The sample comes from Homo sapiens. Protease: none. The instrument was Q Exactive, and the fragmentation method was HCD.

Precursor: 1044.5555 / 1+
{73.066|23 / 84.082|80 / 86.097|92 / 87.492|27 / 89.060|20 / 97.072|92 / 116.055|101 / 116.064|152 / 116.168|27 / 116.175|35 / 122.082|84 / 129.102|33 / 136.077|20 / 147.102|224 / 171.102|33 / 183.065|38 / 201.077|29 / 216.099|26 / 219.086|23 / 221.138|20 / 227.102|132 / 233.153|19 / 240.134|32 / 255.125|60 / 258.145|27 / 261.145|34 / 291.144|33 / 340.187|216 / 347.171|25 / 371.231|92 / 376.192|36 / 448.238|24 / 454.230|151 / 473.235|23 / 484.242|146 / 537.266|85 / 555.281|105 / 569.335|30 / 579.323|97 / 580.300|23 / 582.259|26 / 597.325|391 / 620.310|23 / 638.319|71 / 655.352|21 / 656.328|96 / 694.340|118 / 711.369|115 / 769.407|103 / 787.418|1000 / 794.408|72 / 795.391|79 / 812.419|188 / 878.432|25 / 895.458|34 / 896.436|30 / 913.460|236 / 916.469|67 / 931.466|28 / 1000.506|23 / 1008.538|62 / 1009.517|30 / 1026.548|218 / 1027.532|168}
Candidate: KEPEINTTL
How sure: 0.99
Elemental formula: C45H77N11O17
Explained intensity: 70%
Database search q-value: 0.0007
Protein match: Calcium uptake protein 2, mitochondrial (MICU2, Q8IYU8)
Location: 226-234
Neutral mass: 1043.548 Da
Residues the ladder does not order: P3-E4
Interpreted peaks: [(84.082, "immonium K-NH3"), (86.097, "immonium L/I"), (216.099, "int NT"), (227.102, "int EP"), (233.153, "y2"), (258.145, "b2"), (340.187, "int PEI"), (448.238, "y4"), (454.230, "int PEIN"), (484.242, "b4"), (555.281, "int PEINT"), (579.323, "b5-H2O"), (580.300, "b5-NH3"), (597.325, "b5"), (656.328, "int PEINTT"), (694.340, "b6-NH3"), (711.369, "b6"), (769.407, "y7-H2O"), (787.418, "y7"), (794.408, "b7-H2O"), (795.391, "b7-NH3"), (812.419, "b7"), (895.458, "b8-H2O"), (896.436, "b8-NH3"), (913.460, "b8"), (916.469, "y8"), (1026.548, "precursor-H2O"), (1027.532, "precursor-NH3")]